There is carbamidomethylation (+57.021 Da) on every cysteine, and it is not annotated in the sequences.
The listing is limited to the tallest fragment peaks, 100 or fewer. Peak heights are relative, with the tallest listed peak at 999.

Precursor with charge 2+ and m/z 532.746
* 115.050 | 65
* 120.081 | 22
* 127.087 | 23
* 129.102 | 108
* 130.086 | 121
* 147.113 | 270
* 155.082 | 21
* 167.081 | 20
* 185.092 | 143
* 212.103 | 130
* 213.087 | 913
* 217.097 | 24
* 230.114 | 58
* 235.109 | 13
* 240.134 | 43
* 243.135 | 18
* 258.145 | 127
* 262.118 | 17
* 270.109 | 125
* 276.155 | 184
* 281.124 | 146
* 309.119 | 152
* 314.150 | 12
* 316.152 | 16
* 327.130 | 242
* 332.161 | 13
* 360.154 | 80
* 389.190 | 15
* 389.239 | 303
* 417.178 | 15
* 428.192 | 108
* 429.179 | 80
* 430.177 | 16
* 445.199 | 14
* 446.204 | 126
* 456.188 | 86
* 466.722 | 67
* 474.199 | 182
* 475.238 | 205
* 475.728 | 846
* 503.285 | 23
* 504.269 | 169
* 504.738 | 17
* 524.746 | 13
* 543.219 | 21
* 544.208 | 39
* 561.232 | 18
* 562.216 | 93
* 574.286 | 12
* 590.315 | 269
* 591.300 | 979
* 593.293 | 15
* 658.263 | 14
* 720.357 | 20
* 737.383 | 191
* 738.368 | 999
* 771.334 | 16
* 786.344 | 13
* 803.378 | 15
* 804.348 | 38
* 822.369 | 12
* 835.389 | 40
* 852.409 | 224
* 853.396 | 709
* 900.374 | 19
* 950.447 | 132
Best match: GGPDFSN(+0.98)LEK
Match confidence: 99%
Lower-ranked matches: n/a
Modified residues: deamidation on N7
Formula: C46H69N11O18
Calculated monoisotopic mass: 1063.4822 Da
Cleavages seen: 8 of 9
Source protein: NudC domain-containing protein 2 (NUDCD2, Q8WVJ2)
Location: 148-157
Protein's organism: Homo sapiens
Observed mass: 1063.477 Da
Residues whose order the peaks leave open: none
Labelled peaks: 115.050 b2; 120.081 immonium F; 127.087 internal GP-CO; 129.102 y1-H2O; 130.086 y1-NH3; 147.113 y1; 155.082 internal GP; 185.092 internal PD-CO; 212.103 b3; 213.087 internal PD; 217.097 internal FS-H2O; 235.109 internal FS; 243.135 internal LE; 258.145 y2-H2O; 270.109 internal GPD; 276.155 y2; 309.119 b4-H2O; 316.152 internal SN(+0.98)L; 327.130 b4; 360.154 internal PDF; 389.239 y3; 417.178 internal GPDF; 446.204 a5; 456.188 b5-H2O; 466.722 y8-H2O++; 474.199 b5; 475.728 y8++; 504.269 y4; 543.219 b6-H2O; 561.232 b6; 562.216 internal PDFSN(+0.98); 591.300 y5; 720.357 y6-H2O; 738.368 y6; 771.334 b8-H2O; 835.389 y7-H2O; 853.396 y7; 900.374 b9-H2O; 950.447 y8

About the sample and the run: The sample was prepared from Homo sapiens. The enzyme used for digestion was trypsin. Fragmentation mode: HCD.